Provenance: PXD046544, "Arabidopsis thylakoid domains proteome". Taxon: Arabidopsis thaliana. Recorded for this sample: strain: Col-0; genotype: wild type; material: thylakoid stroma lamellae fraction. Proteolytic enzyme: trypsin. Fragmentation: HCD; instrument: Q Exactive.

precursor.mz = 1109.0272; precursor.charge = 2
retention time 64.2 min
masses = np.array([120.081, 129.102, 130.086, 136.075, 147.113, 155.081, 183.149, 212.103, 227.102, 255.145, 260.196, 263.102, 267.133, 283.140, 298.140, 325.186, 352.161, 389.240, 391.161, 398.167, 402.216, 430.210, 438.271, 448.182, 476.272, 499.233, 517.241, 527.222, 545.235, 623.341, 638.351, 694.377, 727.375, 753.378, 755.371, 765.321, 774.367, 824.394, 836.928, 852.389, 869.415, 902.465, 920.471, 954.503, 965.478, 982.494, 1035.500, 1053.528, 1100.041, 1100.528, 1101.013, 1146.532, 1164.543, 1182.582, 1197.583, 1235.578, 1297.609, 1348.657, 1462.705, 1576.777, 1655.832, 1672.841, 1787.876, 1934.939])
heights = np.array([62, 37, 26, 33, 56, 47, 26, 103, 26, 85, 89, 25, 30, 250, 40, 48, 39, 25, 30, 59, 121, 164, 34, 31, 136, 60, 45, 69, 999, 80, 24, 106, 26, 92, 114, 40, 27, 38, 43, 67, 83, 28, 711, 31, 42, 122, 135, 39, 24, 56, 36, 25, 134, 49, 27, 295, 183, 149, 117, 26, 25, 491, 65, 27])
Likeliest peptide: PGGAFDPLNLAEDPEAFSELK (highly likely, 90%)
Mods: none | Formula: C100H149N23O34 | Theoretical neutral mass: 2216.0637 Da | Mass error: -10.8 ppm | Explained intensity: 91% | Backbone bonds with an ion: 17 of 20 | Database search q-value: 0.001 | Measured neutral mass: 2216.040 Da | Specificity: one end was not made by the enzyme | Stretches of unproven order: P1-G2, P7-L8, P14-E15
Peak labels: 120.08: F immonium | 129.10: y1-H2O | 130.09: y1-NH3 | 147.11: y1 | 155.08: b2 | 212.10: b3 | 227.10: internal PE | 255.15: a4 | 260.20: y2 | 263.10: internal FD | 283.14: b4 | 298.14: internal PEA | 325.19: internal PLN | 389.24: y3 | 391.16: internal GAFD | 402.22: a5 | 430.21: b5 | 438.27: internal PLNL | 476.27: y4 | 517.24: a6 | 527.22: b6-H2O | 545.24: b6 | 623.34: y5 | 638.35: internal PLNLAE | 694.38: y6 | 727.38: a8 | 755.37: b8 | 836.93: y15++ | 852.39: b9-NH3 | 869.42: b9 | 902.47: y8-H2O | 920.47: y8 | 954.50: a10 | 965.48: b10-NH3 | 982.49: b10 | 1035.50: y9 | 1053.53: b11 | 1100.04: p-H2O++ | 1100.53: p-NH3++ | 1146.53: y10-H2O | 1164.54: y10 | 1182.58: b12 | 1235.58: y11 | 1297.61: b13 | 1348.66: y12 | 1462.71: y13 | 1672.84: y15 | 1787.88: y16 | 1934.94: y17